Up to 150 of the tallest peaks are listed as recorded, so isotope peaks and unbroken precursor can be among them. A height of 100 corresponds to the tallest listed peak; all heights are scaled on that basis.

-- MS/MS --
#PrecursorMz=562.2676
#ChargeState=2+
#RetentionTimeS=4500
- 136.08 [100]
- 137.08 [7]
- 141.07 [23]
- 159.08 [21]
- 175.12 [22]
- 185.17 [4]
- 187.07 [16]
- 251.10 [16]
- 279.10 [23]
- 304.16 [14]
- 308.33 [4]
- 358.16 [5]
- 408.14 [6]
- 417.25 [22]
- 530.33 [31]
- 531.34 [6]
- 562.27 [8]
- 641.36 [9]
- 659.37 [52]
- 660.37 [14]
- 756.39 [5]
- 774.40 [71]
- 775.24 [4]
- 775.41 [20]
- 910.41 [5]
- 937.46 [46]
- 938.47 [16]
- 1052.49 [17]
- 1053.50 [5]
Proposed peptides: {"ADYDELLER": "99%"}
Modifications: none; Formula: C48H74N12O19; Calculated mass: 1122.5193 Da; Share of listed intensity explained: 92%; Bonds covered: 8 of 8; Source protein: H(+)-transporting two-sector ATPase (BV898_01914, A0A1W0XA16); Residues: 604-612; Species: Hypsibius exemplaris; Precursor neutral mass: 1122.521 Da; Order not fixed by the main ion series: none
Peak identities: {"136.08": "immonium Y", "774.40": "y6", "659.37": "y5", "937.46": "y7", "530.33": "y4", "279.10": "int(DY)", "175.12": "y1", "417.25": "y3", "159.08": "a2", "775.41": "y6 isotope", "1052.49": "y8", "251.10": "int(DY-CO)", "187.07": "b2", "938.47": "y7 isotope", "304.16": "y2", "660.37": "y5 isotope", "641.36": "y5-H2O", "562.27": "parent++", "137.08": "immonium Y isotope", "408.14": "int(YDE)", "1053.50": "y8 isotope", "358.16": "int(DEL)", "756.39": "y6-H2O"}

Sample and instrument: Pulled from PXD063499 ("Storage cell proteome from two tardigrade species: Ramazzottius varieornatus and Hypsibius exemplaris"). The study covers Ramazzottius varieornatus and Hypsibius exemplaris. Conditions of this sample: material: storage cells; treatment: starved 48 h. The digest was prepared with trypsin. Fragment spectra were generated by HCD and measured on Orbitrap Exploris 480.